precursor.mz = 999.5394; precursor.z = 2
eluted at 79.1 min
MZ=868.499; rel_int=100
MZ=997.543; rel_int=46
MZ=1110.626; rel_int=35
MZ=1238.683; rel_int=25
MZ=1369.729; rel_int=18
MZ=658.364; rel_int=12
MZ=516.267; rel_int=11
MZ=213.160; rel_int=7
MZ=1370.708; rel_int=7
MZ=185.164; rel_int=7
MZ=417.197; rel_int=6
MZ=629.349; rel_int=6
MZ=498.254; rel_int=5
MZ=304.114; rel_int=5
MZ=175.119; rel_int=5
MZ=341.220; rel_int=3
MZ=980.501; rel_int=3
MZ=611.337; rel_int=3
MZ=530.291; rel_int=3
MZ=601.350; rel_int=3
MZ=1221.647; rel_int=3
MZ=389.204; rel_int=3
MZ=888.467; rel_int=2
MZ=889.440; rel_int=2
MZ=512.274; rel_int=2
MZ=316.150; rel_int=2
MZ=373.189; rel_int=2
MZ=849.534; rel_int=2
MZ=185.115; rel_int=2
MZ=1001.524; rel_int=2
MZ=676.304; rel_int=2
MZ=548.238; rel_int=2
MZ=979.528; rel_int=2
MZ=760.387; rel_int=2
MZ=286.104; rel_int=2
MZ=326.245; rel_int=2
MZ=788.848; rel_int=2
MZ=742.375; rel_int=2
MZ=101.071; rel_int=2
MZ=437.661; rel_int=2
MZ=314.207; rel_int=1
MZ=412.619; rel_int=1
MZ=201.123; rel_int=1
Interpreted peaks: [(868.499, "y8"), (997.543, "y9"), (1110.626, "y10"), (1238.683, "y11"), (1369.729, "y12"), (658.364, "y6"), (516.267, "b5"), (213.160, "b2"), (185.164, "a2"), (417.197, "TSDI internal"), (629.349, "b6"), (498.254, "b5-H2O"), (304.114, "TSD internal"), (175.119, "y1"), (611.337, "b6-H2O"), (1221.647, "y11-NH3"), (316.150, "SDI internal"), (373.189, "IMQ internal"), (1001.524, "b9"), (979.528, "y9-H2O"), (760.387, "b7"), (286.104, "TSD-H2O internal"), (742.375, "b7-H2O"), (101.071, "imm. Q"), (314.207, "b3"), (201.123, "VT internal")]
Sequences that fit: {"LVTSDIMQLEPLGANQIR": 0.99}
Chemical formula: C86H148N24O28S
Calculated mass: 1997.0616 Da
Order not shown by the fragments: L1-V2, S4-D5, P11-L12, G13-I17

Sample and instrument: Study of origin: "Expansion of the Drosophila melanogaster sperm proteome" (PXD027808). This one is from Drosophila melanogaster. Sample conditions: strain: w1118; material: sperm from seminal vesicles; time: 7 days old; medium: cornmeal medium. Cleaved with trypsin. The instrument in this experiment was Q Exactive.